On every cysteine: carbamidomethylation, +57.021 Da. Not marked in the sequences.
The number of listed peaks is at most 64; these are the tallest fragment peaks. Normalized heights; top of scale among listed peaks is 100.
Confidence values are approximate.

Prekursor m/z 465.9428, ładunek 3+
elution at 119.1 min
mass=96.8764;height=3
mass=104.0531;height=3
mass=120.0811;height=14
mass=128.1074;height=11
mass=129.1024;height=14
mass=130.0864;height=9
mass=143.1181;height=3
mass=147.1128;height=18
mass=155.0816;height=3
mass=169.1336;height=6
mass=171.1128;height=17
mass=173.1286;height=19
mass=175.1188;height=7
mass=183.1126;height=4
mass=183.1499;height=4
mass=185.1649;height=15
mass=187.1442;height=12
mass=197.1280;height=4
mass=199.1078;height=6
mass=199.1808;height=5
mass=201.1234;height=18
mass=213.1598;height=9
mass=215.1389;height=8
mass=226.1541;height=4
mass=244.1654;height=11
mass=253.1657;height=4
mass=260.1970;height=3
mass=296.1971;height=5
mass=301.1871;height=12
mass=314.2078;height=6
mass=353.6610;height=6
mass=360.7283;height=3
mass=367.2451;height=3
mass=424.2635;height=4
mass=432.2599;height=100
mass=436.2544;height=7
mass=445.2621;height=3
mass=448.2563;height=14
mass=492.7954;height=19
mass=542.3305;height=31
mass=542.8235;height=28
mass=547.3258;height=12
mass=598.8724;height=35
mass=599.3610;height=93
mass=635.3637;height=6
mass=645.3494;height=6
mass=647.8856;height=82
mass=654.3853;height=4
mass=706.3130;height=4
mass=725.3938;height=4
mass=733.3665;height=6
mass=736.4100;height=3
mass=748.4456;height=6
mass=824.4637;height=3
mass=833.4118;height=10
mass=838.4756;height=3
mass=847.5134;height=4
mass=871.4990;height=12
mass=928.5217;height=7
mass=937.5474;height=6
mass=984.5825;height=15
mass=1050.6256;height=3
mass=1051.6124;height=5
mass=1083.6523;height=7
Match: TPLRPGGGIVFGPK
Est. probability: 99%
PTMs: none
Precursor mass error: +2.3 ppm
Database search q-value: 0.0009
Fragment annotation: 120.08 F immonium, 129.10 y1-H2O, 130.09 y1-NH3, 147.11 y1, 155.08 int PG, 171.11 a2, 185.16 int IV-CO, 199.11 b2, 213.16 int IV, 226.15 y2-H2O, 244.17 y2, 301.19 y3, 367.25 int PLR, 424.26 int LRPG, 432.26 y13+++, 448.26 y4, 547.33 y5, 599.36 y12++, 647.89 y13++, 736.41 b8, 928.52 y10

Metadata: Recorded for this sample: organism: Synechococcus; treatment: cyanophage infection. Digestion of the proteins employed trypsin. Fragmentation was carried out by HCD, with Q Exactive as the instrument.